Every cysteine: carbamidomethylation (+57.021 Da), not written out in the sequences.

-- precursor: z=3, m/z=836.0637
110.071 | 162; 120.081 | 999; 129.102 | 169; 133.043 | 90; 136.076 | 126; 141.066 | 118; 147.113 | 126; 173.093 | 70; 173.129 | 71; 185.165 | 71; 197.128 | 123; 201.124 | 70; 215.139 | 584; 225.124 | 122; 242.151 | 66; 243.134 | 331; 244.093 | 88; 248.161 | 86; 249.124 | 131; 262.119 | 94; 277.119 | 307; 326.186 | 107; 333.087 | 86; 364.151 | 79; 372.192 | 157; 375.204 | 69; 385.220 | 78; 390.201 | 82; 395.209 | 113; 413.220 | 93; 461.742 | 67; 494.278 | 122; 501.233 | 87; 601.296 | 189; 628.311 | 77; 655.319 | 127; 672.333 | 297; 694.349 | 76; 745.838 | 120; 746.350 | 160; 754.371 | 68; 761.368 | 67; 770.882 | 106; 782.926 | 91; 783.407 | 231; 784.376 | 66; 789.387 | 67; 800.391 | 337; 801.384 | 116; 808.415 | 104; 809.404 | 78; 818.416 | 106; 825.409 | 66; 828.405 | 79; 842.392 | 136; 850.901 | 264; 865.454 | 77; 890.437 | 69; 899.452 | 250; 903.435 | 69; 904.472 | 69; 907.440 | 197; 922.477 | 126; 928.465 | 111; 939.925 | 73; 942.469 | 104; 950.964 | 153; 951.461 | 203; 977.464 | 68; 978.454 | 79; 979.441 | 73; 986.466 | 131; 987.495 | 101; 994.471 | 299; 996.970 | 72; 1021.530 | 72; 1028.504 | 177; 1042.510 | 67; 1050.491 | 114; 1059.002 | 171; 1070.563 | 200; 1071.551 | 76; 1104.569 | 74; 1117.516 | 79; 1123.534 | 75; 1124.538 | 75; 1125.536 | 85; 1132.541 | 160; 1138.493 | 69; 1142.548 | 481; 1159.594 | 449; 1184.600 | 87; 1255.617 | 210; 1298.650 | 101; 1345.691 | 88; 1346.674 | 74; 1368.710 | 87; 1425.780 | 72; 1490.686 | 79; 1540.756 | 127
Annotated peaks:
m/z 120.081: imm. F
m/z 215.139: a2
m/z 1142.548: y10
m/z 800.391: y7
m/z 243.134: b2
m/z 277.119: FE internal
m/z 994.471: y18 2+
m/z 672.333: y6
m/z 850.901: y15 2+
m/z 899.452: y8
m/z 1255.617: y11
m/z 951.461: y17 2+ isotope
m/z 907.440: y16 2+
m/z 601.296: y5
m/z 1028.504: y9
m/z 1059.002: y19 2+
m/z 129.102: y1-H2O
m/z 110.071: imm. H
m/z 1132.541: y20 2+
m/z 372.192: b3-H2O
m/z 950.964: y17 2+
m/z 842.392: y15-NH3 2+
m/z 249.124: y4-NH3 2+
m/z 1540.756: y14
m/z 147.113: y1
m/z 225.124: b2-H2O
m/z 1050.491: y19-NH3 2+
m/z 770.882: y14 2+
m/z 133.043: imm. C(cam)
m/z 244.093: NE internal
m/z 1368.710: y12
m/z 501.233: b4-H2O
m/z 333.087: CGD internal
m/z 248.161: y2
m/z 1125.536: y10-NH3
m/z 390.201: b3
m/z 364.151: FES internal
m/z 385.220: y3
m/z 628.311: y11 2+
m/z 1124.538: y10-H2O
m/z 1123.534: y20-H2O 2+
m/z 173.129: SL-CO internal
m/z 201.124: SL internal
m/z 1138.493: b10
Rank 1: ELFESSLCGDLLNEVQASEHTK (0.99)
Mods: only the fixed ones
Calculated monoisotopic mass: 2505.1693 Da
Share of listed intensity explained: 60%
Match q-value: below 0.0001
Measured neutral mass: 2505.169 Da
Stretches of unproven order: E1-L2, G9-D10, S18-E19

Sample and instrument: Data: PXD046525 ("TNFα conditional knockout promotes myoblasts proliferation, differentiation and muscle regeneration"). Source organism: Mus musculus. Digest: trypsin. The peptide ions were fragmented by HCD; the mass spectrometer was Orbitrap Exploris 480.